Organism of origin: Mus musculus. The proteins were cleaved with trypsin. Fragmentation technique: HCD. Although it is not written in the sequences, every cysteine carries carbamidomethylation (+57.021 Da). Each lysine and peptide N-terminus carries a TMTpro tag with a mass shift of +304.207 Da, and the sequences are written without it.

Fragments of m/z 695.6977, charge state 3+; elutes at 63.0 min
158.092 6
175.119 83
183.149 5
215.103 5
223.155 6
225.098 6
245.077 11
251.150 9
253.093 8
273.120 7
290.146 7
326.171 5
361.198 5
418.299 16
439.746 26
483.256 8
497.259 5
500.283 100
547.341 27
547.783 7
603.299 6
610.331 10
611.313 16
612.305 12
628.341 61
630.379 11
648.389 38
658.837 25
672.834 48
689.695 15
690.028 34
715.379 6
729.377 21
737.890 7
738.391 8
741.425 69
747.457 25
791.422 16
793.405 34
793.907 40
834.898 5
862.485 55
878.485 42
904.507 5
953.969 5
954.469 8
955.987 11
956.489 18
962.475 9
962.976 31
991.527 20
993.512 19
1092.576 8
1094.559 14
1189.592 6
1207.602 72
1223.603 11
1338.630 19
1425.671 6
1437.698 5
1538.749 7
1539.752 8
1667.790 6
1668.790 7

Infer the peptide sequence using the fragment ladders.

Precursor neutral mass is 2084.071 Da (m/z 695.6977, charge state 3+).

The y series goes from the C-terminus, and its starting value is water plus a proton (19.018):
y1 175.119: +156.101 = R
y2 290.146: +115.027 = D
y4 500.283: +210.137 = a gap that could be L/I + P
y5 628.341: +128.058 = Q
y6 741.425: +113.084 = L/I
y7 878.485: +137.060 = H
y8 993.512: +115.027 = D
y9 1094.559: +101.047 = T
y10 1223.603: +129.044 = E
y11 1338.630: +115.027 = D
y12 1437.698: +99.068 = V
y13 1538.749: +101.051 = T
y14 1667.790: +129.041 = E
What is left from the last y ion to MH+: 417.29 = L/I with the terminal +304.21

Beginning at a proton (1.007), read the b ions from the N-terminus:
b1 418.299: +417.292 = L/I with the terminal +304.21
b2 547.341: +129.042 = E
b3 648.389: +101.048 = T
b4 747.457: +99.068 = V
b5 862.485: +115.028 = D
b6 991.527: +129.042 = E
b7 1092.576: +101.049 = T
b8 1207.602: +115.026 = D

These steps get as far as LETVDETDHLQ[gap 210.137]DR, leaving the gaps open. L is written for L/I.

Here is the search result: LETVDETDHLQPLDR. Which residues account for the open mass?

PL accounts for the 210.137 gap (calc. 210.137).
The whole peptide comes to 2084.071 Da, against 2084.071 measured.

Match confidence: near certain, 99%
Annotation: y4 (500.283), y1 (175.119), b8 (1207.602), y6 (741.425), y5 (628.341), b5 (862.485), b9^2 (672.834), y7 (878.485), b11^2 M+1 (793.907), b3 (648.389), p-NH3^3 (690.028), b11^2 (793.405), b2 (547.341), y7^2 (439.746), b4 (747.457), b10^2 (729.377), b6 (991.527), y11 (1338.630), y8 (993.512), b14^2 M+1 (956.489), b1 (418.299), y5-NH3 (611.313), p-H2O^3 (689.695), y9 (1094.559), y10^2 (612.305), b3-H2O (630.379), b14^2 (955.987), int(DE) (245.077), y10 (1223.603), y5-H2O (610.331), int(HL) (251.150), b7 (1092.576), y4-NH3 (483.256), int(DH) (253.093), y13 M+1 (1539.752), y14 M+1 (1668.790), y9^2 (547.783), y2 (290.146), y13 (1538.749), y2-NH3 (273.120), y10-H2O^2 (603.299), int(HL-CO) (223.155), y1-NH3 (158.092), int(DH-CO) (225.098), b8-H2O (1189.592), y14 (1667.790), y12 (1437.698), y8^2 (497.259), int(VD) (215.103), int(PLD) (326.171)